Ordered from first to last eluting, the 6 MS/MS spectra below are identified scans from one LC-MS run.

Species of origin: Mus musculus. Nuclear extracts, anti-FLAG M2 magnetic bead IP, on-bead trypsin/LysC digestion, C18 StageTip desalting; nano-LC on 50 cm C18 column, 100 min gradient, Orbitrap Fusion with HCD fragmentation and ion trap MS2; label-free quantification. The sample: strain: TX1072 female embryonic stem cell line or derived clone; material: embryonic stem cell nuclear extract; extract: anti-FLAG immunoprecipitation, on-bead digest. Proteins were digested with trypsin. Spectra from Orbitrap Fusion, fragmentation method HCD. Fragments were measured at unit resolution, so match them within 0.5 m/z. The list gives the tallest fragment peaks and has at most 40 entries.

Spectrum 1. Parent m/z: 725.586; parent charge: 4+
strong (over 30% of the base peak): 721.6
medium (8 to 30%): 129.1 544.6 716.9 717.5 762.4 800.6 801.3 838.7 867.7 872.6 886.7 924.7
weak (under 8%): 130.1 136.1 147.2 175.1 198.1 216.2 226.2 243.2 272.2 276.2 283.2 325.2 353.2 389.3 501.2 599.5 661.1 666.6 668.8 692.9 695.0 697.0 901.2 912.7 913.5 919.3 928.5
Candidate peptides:
* QNGSNDSDRYSDNDEDSKIELKLEK - secure, 99%
Fragment matches:
147.2  y1
276.2  y2
389.3  y3
872.6  y7
544.6  y9++
666.6  y11++
695.0  y17+++
762.4  y19+++
800.6  y20+++
867.7  y22+++
886.7  y23+++
924.7  y24+++
243.2  b2
501.2  b5
129.1  y1-H2O
226.2  b2-NH3
283.2  b3-NH3
801.3  b8-NH3
838.7  y14++ or y21+++
136.1  imm. Y

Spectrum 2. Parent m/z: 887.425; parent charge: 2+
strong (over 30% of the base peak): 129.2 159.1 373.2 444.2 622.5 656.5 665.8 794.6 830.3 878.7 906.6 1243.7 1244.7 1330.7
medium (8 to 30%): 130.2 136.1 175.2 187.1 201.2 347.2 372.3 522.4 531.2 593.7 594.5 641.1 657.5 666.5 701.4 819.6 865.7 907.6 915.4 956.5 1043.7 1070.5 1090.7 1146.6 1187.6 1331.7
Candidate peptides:
* DAWASPCHSYPLVATR - secure, 99%
Fragment matches:
175.2  y1
347.2  y3
656.5  y6
819.6  y7
906.6  y8
1043.7  y9
522.4  y9++
1146.6  y10
1243.7  y11
622.5  y11++
1330.7  y12
665.8  y12++
701.4  y13++
794.6  y14++
830.3  y15++
187.1  b2
373.2  b3
444.2  b4
531.2  b5
878.7  parent-H2O++
136.1  imm. Y
657.5  y6 iso1
907.6  y8 iso1
1244.7  y11 iso1
1331.7  y12 iso1

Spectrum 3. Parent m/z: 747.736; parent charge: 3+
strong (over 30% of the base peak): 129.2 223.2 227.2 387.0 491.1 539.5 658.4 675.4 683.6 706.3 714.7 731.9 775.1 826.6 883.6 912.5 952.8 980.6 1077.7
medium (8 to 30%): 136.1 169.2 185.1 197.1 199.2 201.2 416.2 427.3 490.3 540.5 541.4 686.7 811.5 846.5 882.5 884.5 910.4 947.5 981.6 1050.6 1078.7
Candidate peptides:
* QIASQFPPPPTPPPVDSQPLK - probable, 90%
Fragment matches:
883.6  y8
980.6  y9
491.1  y9++
1077.7  y10
539.5  y10++
686.7  y13++
675.4  b6
129.2  y1-H2O
658.4  b6-NH3
826.6  b16-H2O++
884.5  y8 iso1
981.6  y9 iso1
1078.7  y10 iso1

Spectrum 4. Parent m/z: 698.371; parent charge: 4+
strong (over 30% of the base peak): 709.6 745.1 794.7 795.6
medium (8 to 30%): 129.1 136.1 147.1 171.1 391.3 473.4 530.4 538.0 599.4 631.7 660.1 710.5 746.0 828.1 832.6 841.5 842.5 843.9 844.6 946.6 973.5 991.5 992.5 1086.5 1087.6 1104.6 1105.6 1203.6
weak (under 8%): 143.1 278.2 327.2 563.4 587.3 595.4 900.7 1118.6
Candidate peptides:
* ESQFLKEELVVAVEDVRKQGDLMK - secure, 99%
Fragment matches:
147.1  y1
278.2  y2
391.3  y3
563.4  y5
538.0  y9++
595.4  y10++
660.1  y11++
709.6  y12++
473.4  y12+++
745.1  y13++
794.7  y14++
843.9  y15++
900.7  y16++
991.5  b8
1104.6  b9
1203.6  b10
129.1  y1-H2O
327.2  b3-H2O
587.3  b5-H2O
973.5  b8-H2O
1086.5  b9-H2O
992.5  b8 iso1
1105.6  b9 iso1

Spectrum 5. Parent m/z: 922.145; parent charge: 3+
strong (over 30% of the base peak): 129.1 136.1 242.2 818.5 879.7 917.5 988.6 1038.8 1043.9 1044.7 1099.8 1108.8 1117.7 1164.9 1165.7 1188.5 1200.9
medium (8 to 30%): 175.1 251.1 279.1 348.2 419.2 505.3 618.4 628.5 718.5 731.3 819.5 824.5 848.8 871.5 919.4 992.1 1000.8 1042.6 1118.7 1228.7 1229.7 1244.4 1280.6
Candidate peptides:
* AVLQEKTECLIQQYEAVSLLNSER - probable, 90%
Fragment matches:
175.1  y1
505.3  y4
618.4  y5
731.3  y6
818.5  y7
917.5  y8
988.6  y9
1117.7  y10
1280.6  y11
1228.7  b11
824.5  b14++
871.5  a8
136.1  imm. Y
819.5  y7 iso1
1118.7  y10 iso1
1229.7  b11 iso1

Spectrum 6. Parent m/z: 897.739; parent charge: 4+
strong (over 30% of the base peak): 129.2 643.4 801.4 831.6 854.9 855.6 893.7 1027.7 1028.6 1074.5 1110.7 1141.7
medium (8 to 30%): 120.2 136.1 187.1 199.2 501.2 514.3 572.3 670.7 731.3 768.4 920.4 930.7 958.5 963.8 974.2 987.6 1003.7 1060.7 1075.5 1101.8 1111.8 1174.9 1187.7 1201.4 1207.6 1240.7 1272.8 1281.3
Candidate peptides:
* GDLREFLGGEIPLHQLDDLTKVNPVTLETVLR - probable, 90%
Fragment matches:
831.6  y7
930.7  y8
1027.7  y9
514.3  y9++
1141.7  y10
1240.7  y11
963.8  y17++
731.3  y19+++
1201.4  y21++
801.4  y21+++
1074.5  b10
1187.7  b11
1003.7  b18++
1110.7  b20++
1174.9  b21++
1281.3  b23++
854.9  b23+++
1101.8  b20-H2O++ or y29+++
893.7  parent-H2O++++
120.2  imm. F
1028.6  y9 iso1
1075.5  b10 iso1